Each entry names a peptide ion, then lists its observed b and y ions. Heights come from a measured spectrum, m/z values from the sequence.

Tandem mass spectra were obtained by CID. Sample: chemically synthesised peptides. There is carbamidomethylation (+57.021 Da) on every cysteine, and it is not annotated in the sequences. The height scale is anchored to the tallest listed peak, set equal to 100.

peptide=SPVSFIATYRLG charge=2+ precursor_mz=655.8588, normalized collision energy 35
* 185.09 / 1 (b2)
* 189.12 / 3 (y2)
* 284.16 / 18 (b3)
* 345.22 / 9 (y3)
* 371.19 / 19 (b4)
* 397.23 / 5 (y7^2)
* 508.29 / 21 (y4)
* 514.28 / 10 (y9^2)
* 518.26 / 32 (b5)
* 561.80 / 40 (b10^2)
* 563.82 / 22 (y10^2)
* 609.34 / 55 (y5)
* 612.34 / 41 (y11^2)
* 618.34 / 79 (b11^2)
* 631.34 / 52 (b6)
* 680.37 / 97 (y6)
* 702.38 / 9 (b7)
* 793.46 / 100 (y7)
* 803.43 / 3 (b8)
* 940.53 / 68 (y8)
* 966.49 / 2 (b9)
* 1027.56 / 60 (y9)
* 1122.59 / 7 (b10)
* 1126.63 / 10 (y10)

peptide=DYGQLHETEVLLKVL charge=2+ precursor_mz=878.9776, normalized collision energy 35
* 279.10 / 1 (b2)
* 336.12 / 1 (b3)
* 359.27 / 5 (y3)
* 407.28 / 1 (y7^2)
* 422.19 / 1 (b7^2)
* 464.18 / 1 (b4)
* 472.35 / 2 (y4)
* 472.71 / 2 (b8^2)
* 522.32 / 1 (y9^2)
* 537.23 / 1 (b9^2)
* 577.26 / 3 (b5)
* 585.43 / 3 (y5)
* 586.76 / 4 (b10^2)
* 590.85 / 1 (y10^2)
* 643.31 / 8 (b11^2)
* 647.39 / 1 (y11^2)
* 684.50 / 3 (y6)
* 699.85 / 7 (b12^2)
* 711.42 / 2 (y12^2)
* 714.32 / 5 (b6)
* 739.93 / 6 (y13^2)
* 763.90 / 6 (b13^2)
* 813.43 / 100 (b14^2)
* 813.54 / 100 (y7)
* 821.46 / 26 (y14^2)
* 843.36 / 5 (b7)
* 914.59 / 2 (y8)
* 944.41 / 2 (b8)
* 1043.63 / 4 (y9)
* 1073.45 / 6 (b9)
* 1172.52 / 14 (b10)
* 1180.69 / 7 (y10)
* 1285.61 / 20 (b11)
* 1293.78 / 2 (y11)
* 1398.69 / 32 (b12)
* 1421.84 / 1 (y12)
* 1478.86 / 1 (y13)
* 1526.78 / 2 (b13)

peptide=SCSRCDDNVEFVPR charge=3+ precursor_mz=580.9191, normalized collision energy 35
* 175.12 / 1 (y1)
* 186.12 / 1 (y3^2)
* 246.11 / 1 (b4^2)
* 248.07 / 2 (b2)
* 259.66 / 1 (y4^2)
* 272.17 / 13 (y2)
* 324.18 / 2 (y5^2)
* 326.12 / 1 (b5^2)
* 335.10 / 1 (b3)
* 371.24 / 13 (y3)
* 373.71 / 4 (y6^2)
* 383.63 / 1 (b6^2)
* 430.73 / 2 (y7^2)
* 441.15 / 2 (b7^2)
* 488.25 / 1 (y8^2)
* 491.20 / 1 (b4)
* 498.17 / 18 (b8^2)
* 518.31 / 56 (y4)
* 547.70 / 98 (b9^2)
* 612.22 / 36 (b10^2)
* 625.78 / 1 (y10^2)
* 647.35 / 100 (y5)
* 651.23 / 1 (b5)
* 685.76 / 12 (b11^2)
* 703.83 / 1 (y11^2)
* 735.29 / 10 (b12^2)
* 746.42 / 7 (y6)
* 747.34 / 18 (y12^2)
* 766.26 / 1 (b6)
* 783.82 / 1 (b13^2)
* 860.46 / 2 (y7)
* 881.29 / 4 (b7)
* 975.49 / 1 (y8)
* 995.33 / 5 (b8)
* 1090.52 / 1 (y9)
* 1094.40 / 4 (b9)
* 1223.44 / 1 (b10)

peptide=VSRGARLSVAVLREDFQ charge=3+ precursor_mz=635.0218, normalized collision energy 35
* 187.11 / 1 (b2)
* 236.14 / 1 (b5^2)
* 294.14 / 11 (y2)
* 314.19 / 35 (b6^2)
* 343.21 / 12 (b3)
* 347.66 / 2 (y5^2)
* 370.73 / 9 (b7^2)
* 400.23 / 9 (b4)
* 404.20 / 2 (y6^2)
* 409.17 / 5 (y3)
* 414.25 / 15 (b8^2)
* 453.74 / 4 (y7^2)
* 463.78 / 12 (b9^2)
* 471.27 / 5 (b5)
* 499.30 / 56 (b10^2)
* 548.83 / 68 (b11^2)
* 582.31 / 8 (y10^2)
* 605.37 / 63 (b12^2)
* 627.37 / 12 (b6)
* 683.43 / 7 (b13^2)
* 694.32 / 27 (y5)
* 716.90 / 9 (y12^2)
* 740.45 / 21 (b7)
* 752.42 / 8 (y13^2)
* 780.93 / 100 (y14^2)
* 805.46 / 16 (b15^2)
* 807.40 / 45 (y6)
* 827.48 / 8 (b8)
* 878.99 / 35 (b16^2)
* 902.49 / 3 (y16^2)
* 906.47 / 37 (y7)
* 926.55 / 2 (b9)
* 977.51 / 61 (y8)
* 997.59 / 1 (b10)
* 1076.57 / 12 (y9)
* 1096.66 / 1 (b11)
* 1163.61 / 9 (y10)
* 1209.74 / 1 (b12)
* 1276.69 / 11 (y11)

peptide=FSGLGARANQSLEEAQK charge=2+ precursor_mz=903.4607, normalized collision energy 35
* 275.17 / 4 (y2)
* 292.13 / 2 (b3)
* 346.21 / 19 (y3)
* 380.71 / 1 (b8^2)
* 405.21 / 2 (b4)
* 437.73 / 1 (b9^2)
* 462.23 / 2 (b5)
* 466.74 / 1 (y8^2)
* 475.25 / 24 (y4)
* 501.76 / 2 (b10^2)
* 533.27 / 2 (b6)
* 545.28 / 3 (b11^2)
* 559.28 / 1 (y10^2)
* 601.82 / 5 (b12^2)
* 604.29 / 21 (y5)
* 637.33 / 4 (y11^2)
* 666.34 / 13 (b13^2)
* 672.85 / 8 (y12^2)
* 689.37 / 15 (b7)
* 701.36 / 10 (y13^2)
* 717.38 / 10 (y6)
* 730.86 / 23 (b14^2)
* 757.90 / 18 (y14^2)
* 760.41 / 13 (b8)
* 766.38 / 20 (b15^2)
* 786.41 / 31 (y15^2)
* 804.41 / 25 (y7)
* 829.93 / 29 (y16^2)
* 830.41 / 29 (b16^2)
* 874.45 / 26 (b9)
* 932.47 / 6 (y8)
* 1002.51 / 50 (b10)
* 1046.51 / 11 (y9)
* 1089.54 / 24 (b11)
* 1117.55 / 13 (y10)
* 1202.63 / 77 (b12)
* 1273.65 / 6 (y11)
* 1331.67 / 100 (b13)
* 1344.69 / 4 (y12)
* 1401.71 / 10 (y13)
* 1460.71 / 92 (b14)
* 1514.79 / 4 (y14)
* 1531.75 / 89 (b15)
* 1571.81 / 2 (y15)
* 1658.85 / 2 (y16)
* 1659.81 / 35 (b16)

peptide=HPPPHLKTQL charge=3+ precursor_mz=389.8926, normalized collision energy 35
* 118.06 / 1 (b2^2)
* 132.10 / 2 (y1)
* 215.12 / 1 (b4^2)
* 235.12 / 5 (b2)
* 245.16 / 1 (y4^2)
* 260.16 / 1 (y2)
* 283.65 / 13 (b5^2)
* 301.70 / 1 (y5^2)
* 332.17 / 2 (b3)
* 361.21 / 2 (y3)
* 370.23 / 1 (y6^2)
* 404.23 / 2 (b7^2)
* 418.75 / 4 (y7^2)
* 429.22 / 9 (b4)
* 454.76 / 2 (b8^2)
* 467.28 / 11 (y8^2)
* 489.30 / 4 (y4)
* 515.81 / 100 (y9^2)
* 518.79 / 15 (b9^2)
* 566.28 / 2 (b5)
* 602.39 / 11 (y5)
* 679.37 / 1 (b6)
* 739.45 / 1 (y6)
* 807.46 / 1 (b7)
* 836.50 / 2 (y7)
* 908.51 / 1 (b8)
* 933.55 / 1 (y8)

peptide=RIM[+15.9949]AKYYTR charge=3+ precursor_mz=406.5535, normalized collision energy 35
* 175.12 / 44 (y1)
* 209.12 / 2 (b3^2)
* 270.19 / 5 (b2)
* 276.17 / 17 (y2)
* 301.65 / 11 (y4^2)
* 308.68 / 12 (b5^2)
* 365.70 / 12 (y5^2)
* 390.22 / 100 (b6^2)
* 401.22 / 35 (y6^2)
* 417.23 / 13 (b3)
* 439.23 / 30 (y3)
* 471.75 / 8 (b7^2)
* 474.73 / 17 (y7^2)
* 488.26 / 27 (b4)
* 522.27 / 25 (b8^2)
* 531.28 / 9 (y8^2)
* 602.29 / 29 (y4)
* 616.36 / 8 (b5)
* 730.39 / 1 (y5)
* 779.42 / 1 (b6)
* 801.43 / 2 (y6)

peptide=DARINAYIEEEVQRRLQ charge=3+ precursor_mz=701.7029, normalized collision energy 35
* 260.16 / 5 (y2)
* 286.68 / 2 (y4^2)
* 321.17 / 1 (b6^2)
* 343.17 / 6 (b3)
* 400.25 / 31 (y6^2)
* 402.70 / 3 (b7^2)
* 416.26 / 8 (y3)
* 456.26 / 14 (b4)
* 459.25 / 7 (b8^2)
* 464.77 / 54 (y7^2)
* 523.77 / 5 (b9^2)
* 529.29 / 47 (y8^2)
* 570.30 / 6 (b5)
* 572.36 / 7 (y4)
* 588.29 / 10 (b10^2)
* 593.81 / 6 (y9^2)
* 641.34 / 19 (b6)
* 650.35 / 19 (y10^2)
* 652.81 / 59 (b11^2)
* 702.34 / 1 (b12^2)
* 731.89 / 16 (y11^2)
* 766.37 / 6 (b13^2)
* 767.40 / 25 (y12^2)
* 799.49 / 4 (y6)
* 804.40 / 35 (b7)
* 824.43 / 67 (y13^2)
* 844.42 / 16 (b14^2)
* 880.97 / 100 (y14^2)
* 917.48 / 17 (b8)
* 922.47 / 10 (b15^2)
* 928.53 / 8 (y7)
* 979.02 / 48 (b16^2)
* 994.54 / 1 (y16^2)
* 1046.53 / 37 (b9)
* 1057.57 / 2 (y8)
* 1175.57 / 20 (b10)
* 1186.62 / 1 (y9)
* 1299.70 / 1 (y10)
* 1304.61 / 9 (b11)
* 1403.68 / 1 (b12)
* 1531.74 / 1 (b13)

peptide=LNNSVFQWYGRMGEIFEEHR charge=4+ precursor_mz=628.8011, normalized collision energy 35
* 221.11 / 1 (y3^2)
* 228.13 / 8 (b2)
* 239.78 / 1 (y5^3)
* 277.48 / 1 (y6^3)
* 285.64 / 1 (y4^2)
* 312.18 / 2 (y2)
* 320.49 / 1 (y7^3)
* 339.50 / 1 (y8^3)
* 342.18 / 2 (b3)
* 359.17 / 4 (y5^2)
* 383.18 / 1 (y9^3)
* 415.71 / 3 (y6^2)
* 429.21 / 2 (b4)
* 435.21 / 1 (y10^3)
* 441.22 / 3 (y3)
* 454.22 / 2 (y11^3)
* 480.23 / 1 (y7^2)
* 508.57 / 4 (y12^3)
* 508.74 / 4 (y8^2)
* 528.28 / 4 (b5)
* 570.26 / 12 (y4)
* 570.60 / 12 (y13^3)
* 574.26 / 1 (y9^2)
* 613.29 / 10 (y14^3)
* 652.31 / 1 (y10^2)
* 675.35 / 1 (b6)
* 680.82 / 9 (y11^2)
* 683.34 / 1 (b11^2)
* 717.33 / 8 (y5)
* 748.86 / 1 (b12^2)
* 762.36 / 100 (y12^2)
* 762.36 / 100 (y18^3)
* 777.37 / 2 (b13^2)
* 800.37 / 28 (y19^3)
* 803.40 / 1 (b7)
* 830.42 / 4 (y6)
* 841.89 / 3 (b14^2)
* 855.40 / 21 (y13^2)
* 898.43 / 3 (b15^2)
* 919.43 / 5 (y14^2)
* 959.46 / 1 (y7)
* 989.48 / 1 (b8)
* 992.96 / 9 (y15^2)
* 1016.48 / 1 (y8)
* 1036.49 / 1 (b17^2)
* 1042.49 / 2 (y16^2)
* 1086.01 / 1 (y17^2)
* 1101.01 / 1 (b18^2)
* 1147.52 / 1 (y9)
* 1152.55 / 1 (b9)
* 1169.54 / 1 (b19^2)
* 1209.57 / 1 (b10)
* 1365.67 / 1 (b11)
* 1553.73 / 1 (b13)